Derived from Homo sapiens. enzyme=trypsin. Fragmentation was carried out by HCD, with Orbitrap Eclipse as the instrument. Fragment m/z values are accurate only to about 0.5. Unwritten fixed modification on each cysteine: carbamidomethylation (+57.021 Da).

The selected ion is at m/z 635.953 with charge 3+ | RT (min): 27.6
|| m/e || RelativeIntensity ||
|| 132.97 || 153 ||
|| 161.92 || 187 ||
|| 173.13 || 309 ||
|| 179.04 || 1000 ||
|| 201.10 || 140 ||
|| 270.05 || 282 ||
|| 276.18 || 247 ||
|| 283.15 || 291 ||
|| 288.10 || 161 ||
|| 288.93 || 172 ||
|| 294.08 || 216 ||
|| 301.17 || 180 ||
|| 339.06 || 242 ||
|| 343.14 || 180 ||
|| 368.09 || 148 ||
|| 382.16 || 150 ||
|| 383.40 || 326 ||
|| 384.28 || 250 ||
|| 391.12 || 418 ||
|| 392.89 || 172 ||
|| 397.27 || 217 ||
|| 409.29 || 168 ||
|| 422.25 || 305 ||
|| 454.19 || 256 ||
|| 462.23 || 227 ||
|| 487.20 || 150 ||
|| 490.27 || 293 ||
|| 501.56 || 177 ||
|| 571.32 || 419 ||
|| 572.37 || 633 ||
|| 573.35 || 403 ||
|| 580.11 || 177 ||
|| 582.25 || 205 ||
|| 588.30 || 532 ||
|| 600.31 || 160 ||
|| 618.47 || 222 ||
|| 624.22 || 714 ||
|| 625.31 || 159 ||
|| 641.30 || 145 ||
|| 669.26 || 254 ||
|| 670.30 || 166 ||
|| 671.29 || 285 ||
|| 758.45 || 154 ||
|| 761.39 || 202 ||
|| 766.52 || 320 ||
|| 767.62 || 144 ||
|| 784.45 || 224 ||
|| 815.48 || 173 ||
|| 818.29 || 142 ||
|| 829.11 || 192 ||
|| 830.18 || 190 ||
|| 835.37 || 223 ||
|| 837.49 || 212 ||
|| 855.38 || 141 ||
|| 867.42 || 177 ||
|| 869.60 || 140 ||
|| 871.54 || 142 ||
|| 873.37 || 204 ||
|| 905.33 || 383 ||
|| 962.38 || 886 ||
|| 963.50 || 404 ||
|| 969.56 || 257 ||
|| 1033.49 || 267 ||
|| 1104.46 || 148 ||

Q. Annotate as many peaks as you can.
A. 179.04 = y1 | 339.06 = y2 | 624.22 = y5 | 761.39 = y6 | 818.29 = y7 | 905.33 = y8 | 962.38 = y9 | 1033.49 = y10 | 1104.46 = y11 | 201.10 = b2 | 288.10 = b3 | 600.31 = b6 | 501.56 = b11^2 | 173.13 = a2 | 572.37 = a6 | 784.45 = b8-H2O or b17^2 | 855.38 = b18-H2O^2 or b9-H2O | 625.31 = y5 13C | 963.50 = y9 13C

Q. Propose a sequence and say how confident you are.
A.
1) ISSIQATTAAGSGHPTSCC | confident, 99%

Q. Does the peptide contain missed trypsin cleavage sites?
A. It has none.

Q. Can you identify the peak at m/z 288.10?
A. Identity of m/z 288.10: b3 - the first 3 residues (ISS), charge 1+.